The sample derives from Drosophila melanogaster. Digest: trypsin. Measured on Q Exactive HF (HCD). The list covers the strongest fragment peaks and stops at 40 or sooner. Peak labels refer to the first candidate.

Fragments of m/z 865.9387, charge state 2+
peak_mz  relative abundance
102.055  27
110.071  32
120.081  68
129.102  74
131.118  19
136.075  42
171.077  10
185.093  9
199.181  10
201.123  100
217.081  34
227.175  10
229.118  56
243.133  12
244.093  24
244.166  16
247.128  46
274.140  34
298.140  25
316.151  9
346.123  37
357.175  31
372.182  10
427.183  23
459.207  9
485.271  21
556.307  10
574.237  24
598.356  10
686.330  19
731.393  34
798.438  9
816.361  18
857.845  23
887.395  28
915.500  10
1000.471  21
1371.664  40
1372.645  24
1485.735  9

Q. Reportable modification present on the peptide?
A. Negative.

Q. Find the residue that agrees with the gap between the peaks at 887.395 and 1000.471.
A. The interval measures 113.076 and matches leucine or isoleucine (L/I), residue mass 113.084.

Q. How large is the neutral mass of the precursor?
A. A neutral mass of 1729.863 Da follows from (m/z − 1.00728) × 2.

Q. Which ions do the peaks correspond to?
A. 247.13 [y2 +LD], 731.39 [y6], 915.50 [y8 +AL], 229.12 [b2 +DL], 316.15 [b3 +S], 574.24 [b5 +EE], 816.36 [b7 +LE], 887.40 [b8 +A], 1000.47 [b9 +L], 1371.66 [b12 +KNE], 686.33 [b12^2+], 1485.74 [y13-NH3], 298.14 [b3-H2O], 427.18 [b4-H2O], 201.12 [a2], 199.18 [LL-CO internal], 217.08 [SE internal], 227.18 [LL internal], 243.13 [EL internal], 244.09 [NE internal], 346.12 [SEE internal], 357.18 [NEL internal], 459.21 [LSEE internal], 485.27 [LKNE internal], 102.06 [imm E]

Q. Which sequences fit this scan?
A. DLSEELEALKNELLD, 0.99